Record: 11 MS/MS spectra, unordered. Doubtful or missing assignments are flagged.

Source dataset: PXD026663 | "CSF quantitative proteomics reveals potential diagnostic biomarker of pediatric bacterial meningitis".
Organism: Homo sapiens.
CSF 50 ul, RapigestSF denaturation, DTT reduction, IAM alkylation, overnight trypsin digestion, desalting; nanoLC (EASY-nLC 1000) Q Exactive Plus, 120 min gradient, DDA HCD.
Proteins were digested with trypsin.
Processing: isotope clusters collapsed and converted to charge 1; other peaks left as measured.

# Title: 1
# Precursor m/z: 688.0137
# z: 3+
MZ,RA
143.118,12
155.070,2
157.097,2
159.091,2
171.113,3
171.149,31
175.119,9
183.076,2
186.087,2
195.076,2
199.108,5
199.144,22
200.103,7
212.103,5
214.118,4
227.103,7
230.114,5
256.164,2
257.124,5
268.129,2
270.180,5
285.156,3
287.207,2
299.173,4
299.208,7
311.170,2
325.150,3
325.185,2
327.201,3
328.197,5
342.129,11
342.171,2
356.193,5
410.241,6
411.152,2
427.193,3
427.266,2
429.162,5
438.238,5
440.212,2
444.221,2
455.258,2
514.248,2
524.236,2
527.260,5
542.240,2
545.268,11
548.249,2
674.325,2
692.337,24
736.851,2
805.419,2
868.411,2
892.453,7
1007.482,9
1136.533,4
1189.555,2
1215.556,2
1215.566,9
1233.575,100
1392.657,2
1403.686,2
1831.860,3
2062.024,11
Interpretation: no reliable match
Neutral mass: 2061.019 Da

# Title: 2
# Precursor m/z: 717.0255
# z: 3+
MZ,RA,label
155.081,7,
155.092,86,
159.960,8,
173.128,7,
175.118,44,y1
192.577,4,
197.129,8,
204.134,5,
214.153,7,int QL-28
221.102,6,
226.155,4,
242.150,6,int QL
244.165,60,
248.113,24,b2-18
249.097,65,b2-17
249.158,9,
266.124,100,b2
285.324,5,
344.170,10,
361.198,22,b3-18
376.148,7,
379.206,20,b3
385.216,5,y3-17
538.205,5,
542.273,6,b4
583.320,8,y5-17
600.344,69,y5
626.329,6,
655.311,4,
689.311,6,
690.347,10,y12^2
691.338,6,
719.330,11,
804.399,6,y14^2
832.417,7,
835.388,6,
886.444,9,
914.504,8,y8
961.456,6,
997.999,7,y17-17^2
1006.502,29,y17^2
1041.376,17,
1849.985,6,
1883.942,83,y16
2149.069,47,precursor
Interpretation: HQLYIDETVNSNIPTNLR, carrying a sodium ion in place of a proton (+21.982 Da) at an undetermined site
ID confidence: tentative
Neutral mass: 2148.055 Da

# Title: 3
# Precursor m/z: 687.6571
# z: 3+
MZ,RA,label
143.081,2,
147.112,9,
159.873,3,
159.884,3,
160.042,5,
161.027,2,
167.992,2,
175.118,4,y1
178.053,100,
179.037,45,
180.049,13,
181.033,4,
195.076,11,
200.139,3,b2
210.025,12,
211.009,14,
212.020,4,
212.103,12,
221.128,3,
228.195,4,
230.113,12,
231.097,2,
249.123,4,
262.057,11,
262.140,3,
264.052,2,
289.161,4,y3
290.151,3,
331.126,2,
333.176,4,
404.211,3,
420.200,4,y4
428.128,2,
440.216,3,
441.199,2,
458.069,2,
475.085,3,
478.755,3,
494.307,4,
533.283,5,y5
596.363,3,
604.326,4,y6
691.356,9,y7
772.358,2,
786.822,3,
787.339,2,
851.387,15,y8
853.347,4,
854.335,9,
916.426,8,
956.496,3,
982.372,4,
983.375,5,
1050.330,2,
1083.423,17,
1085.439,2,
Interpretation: AKFIQ[Deamidated]SQDYQC[Carbamidomethyl]SALMGGR
ID confidence: doubtful
Other possibilities: AKFIQSQDYQ[Deamidated]C[Carbamidomethyl]SALMGGR (doubtful); AKFIQSQ[Deamidated]DYQC[Carbamidomethyl]SALMGGR (doubtful); AKFIQSQDYQC[Carbamidomethyl]SALMGGR via the M+1 peak (doubtful)
Either deamidation, or the instrument picked a heavier isotope.
Neutral mass: 2059.949 Da

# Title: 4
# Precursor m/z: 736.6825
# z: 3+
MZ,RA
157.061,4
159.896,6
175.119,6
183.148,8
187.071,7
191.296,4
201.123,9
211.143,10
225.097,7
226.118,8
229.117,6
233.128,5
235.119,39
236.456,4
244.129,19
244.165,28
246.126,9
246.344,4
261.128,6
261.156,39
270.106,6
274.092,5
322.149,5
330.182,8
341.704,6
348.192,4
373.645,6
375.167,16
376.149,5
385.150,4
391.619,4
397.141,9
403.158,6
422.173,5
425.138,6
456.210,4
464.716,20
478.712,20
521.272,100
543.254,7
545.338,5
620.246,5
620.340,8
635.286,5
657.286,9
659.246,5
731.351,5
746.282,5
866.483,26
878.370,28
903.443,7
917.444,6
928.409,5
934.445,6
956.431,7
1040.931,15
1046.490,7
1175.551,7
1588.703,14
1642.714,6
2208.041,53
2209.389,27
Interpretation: no peptide assigned
Neutral mass: 2207.026 Da

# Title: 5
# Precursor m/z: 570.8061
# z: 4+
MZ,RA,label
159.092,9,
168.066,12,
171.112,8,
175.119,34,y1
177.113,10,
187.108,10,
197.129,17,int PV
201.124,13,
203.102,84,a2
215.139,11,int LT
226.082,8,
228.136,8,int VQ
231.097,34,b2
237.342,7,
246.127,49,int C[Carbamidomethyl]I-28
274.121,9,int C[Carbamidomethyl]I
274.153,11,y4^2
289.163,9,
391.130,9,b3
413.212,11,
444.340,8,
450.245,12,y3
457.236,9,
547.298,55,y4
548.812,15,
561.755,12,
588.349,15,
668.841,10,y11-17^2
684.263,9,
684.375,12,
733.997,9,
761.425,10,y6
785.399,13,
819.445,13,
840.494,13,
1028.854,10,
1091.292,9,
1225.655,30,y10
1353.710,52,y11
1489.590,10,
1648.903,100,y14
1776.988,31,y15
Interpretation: TEC[Carbamidomethyl]IKPVVQEVLTITPFQR + a sodium ion in place of a proton (+21.982 Da) (site open)
ID confidence: fairly confident
Neutral mass: 2279.195 Da

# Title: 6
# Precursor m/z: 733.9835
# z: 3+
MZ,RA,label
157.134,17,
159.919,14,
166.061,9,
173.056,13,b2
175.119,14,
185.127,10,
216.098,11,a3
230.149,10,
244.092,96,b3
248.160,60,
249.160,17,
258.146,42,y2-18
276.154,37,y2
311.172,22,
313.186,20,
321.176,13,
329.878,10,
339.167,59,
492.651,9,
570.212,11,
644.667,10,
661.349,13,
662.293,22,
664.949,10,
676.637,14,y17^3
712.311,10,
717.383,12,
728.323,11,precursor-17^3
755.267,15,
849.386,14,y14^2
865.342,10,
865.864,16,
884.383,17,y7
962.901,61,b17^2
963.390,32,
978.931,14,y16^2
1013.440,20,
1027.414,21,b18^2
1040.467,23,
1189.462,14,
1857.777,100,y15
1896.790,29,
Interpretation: GDAVC[Carbamidomethyl]TESGWRPLPSC[Carbamidomethyl]EEK plus a sodium ion in place of a proton (+21.982 Da), site not determined
ID confidence: tentative
Neutral mass: 2198.929 Da

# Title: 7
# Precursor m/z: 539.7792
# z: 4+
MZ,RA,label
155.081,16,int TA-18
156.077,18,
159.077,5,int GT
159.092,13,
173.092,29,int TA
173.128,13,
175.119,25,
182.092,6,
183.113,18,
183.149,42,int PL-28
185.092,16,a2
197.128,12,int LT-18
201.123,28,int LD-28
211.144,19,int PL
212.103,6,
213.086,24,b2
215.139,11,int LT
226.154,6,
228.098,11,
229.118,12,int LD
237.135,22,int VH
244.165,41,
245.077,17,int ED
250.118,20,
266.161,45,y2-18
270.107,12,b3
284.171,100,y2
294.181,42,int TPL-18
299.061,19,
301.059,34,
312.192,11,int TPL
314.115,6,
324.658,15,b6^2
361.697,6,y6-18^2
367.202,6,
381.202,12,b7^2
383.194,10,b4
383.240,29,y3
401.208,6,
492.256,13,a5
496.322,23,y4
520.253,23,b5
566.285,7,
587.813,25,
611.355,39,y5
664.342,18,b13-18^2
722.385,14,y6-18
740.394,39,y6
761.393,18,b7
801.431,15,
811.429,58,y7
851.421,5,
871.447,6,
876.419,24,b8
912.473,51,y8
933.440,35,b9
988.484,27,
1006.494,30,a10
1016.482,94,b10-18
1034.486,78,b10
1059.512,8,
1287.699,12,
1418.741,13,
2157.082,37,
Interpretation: PDGLHQLDGTPLTAEDIVHK
ID confidence: confident
Backbone bonds with an ion: 16 of 19; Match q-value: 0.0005; Neutral mass: 2155.088 Da; Peptide ends: one end was not made by the enzyme

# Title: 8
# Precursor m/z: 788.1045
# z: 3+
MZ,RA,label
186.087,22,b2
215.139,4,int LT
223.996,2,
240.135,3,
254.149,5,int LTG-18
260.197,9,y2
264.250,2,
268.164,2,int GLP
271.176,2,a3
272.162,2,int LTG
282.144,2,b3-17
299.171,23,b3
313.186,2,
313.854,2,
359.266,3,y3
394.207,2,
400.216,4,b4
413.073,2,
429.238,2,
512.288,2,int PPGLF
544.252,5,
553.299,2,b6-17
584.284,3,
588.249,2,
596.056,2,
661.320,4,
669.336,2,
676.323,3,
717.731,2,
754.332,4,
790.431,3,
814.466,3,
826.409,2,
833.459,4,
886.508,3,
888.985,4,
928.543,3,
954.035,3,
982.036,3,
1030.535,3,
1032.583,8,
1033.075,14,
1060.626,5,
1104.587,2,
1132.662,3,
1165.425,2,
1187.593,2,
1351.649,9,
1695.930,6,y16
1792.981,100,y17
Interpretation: NALTGLPPGLFQASATLDTLVLK plus a sodium ion in place of a proton (+21.982 Da), site not determined
ID confidence: tentative
Neutral mass: 2361.292 Da

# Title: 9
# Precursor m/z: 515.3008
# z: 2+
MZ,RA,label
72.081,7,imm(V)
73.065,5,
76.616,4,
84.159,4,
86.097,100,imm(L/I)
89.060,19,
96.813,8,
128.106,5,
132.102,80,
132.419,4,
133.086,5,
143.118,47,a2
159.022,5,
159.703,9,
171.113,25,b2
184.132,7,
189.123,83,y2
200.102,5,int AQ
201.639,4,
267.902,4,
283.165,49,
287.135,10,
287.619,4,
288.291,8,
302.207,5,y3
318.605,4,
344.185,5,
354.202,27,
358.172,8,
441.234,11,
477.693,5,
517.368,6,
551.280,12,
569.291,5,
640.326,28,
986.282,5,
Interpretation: AVSSAIAQLLG
ID confidence: tentative
Neutral mass: 1028.587 Da

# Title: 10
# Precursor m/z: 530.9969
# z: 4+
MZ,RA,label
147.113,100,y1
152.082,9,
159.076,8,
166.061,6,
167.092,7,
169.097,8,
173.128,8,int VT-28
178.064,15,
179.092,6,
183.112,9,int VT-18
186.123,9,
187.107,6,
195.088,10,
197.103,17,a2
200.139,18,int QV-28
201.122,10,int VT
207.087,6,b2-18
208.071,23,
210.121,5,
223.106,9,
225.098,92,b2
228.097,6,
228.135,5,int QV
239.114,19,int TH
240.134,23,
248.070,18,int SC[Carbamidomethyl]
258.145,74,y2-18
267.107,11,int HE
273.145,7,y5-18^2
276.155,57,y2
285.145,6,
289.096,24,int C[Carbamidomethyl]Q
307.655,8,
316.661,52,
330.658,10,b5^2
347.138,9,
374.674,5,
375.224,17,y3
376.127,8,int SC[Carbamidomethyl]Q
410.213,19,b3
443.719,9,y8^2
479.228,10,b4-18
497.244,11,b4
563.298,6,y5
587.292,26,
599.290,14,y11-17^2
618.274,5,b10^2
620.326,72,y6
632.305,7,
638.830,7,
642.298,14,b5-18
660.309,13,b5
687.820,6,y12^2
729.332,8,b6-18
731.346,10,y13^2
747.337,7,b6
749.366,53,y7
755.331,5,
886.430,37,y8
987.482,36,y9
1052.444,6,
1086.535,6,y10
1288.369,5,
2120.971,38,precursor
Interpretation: SHK[Carbamidomethyl]SYSC[Carbamidomethyl]QVTHEGSTVEK
ID confidence: fairly confident
Backbone bonds with an ion: 14 of 17; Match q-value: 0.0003; Neutral mass: 2119.958 Da

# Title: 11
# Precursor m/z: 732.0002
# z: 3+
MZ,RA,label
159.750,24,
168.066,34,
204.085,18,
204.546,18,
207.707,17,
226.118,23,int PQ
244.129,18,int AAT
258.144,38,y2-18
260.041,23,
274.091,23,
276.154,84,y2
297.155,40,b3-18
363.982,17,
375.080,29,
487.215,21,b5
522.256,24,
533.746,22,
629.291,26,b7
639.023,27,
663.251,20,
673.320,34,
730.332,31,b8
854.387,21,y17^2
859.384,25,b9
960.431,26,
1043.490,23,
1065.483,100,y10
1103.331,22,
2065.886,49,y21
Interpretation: KGEGDAATEQAAPQAPASSEEK, carrying a sodium ion in place of a proton (+21.982 Da) at an undetermined site
ID confidence: tentative
Neutral mass: 2192.979 Da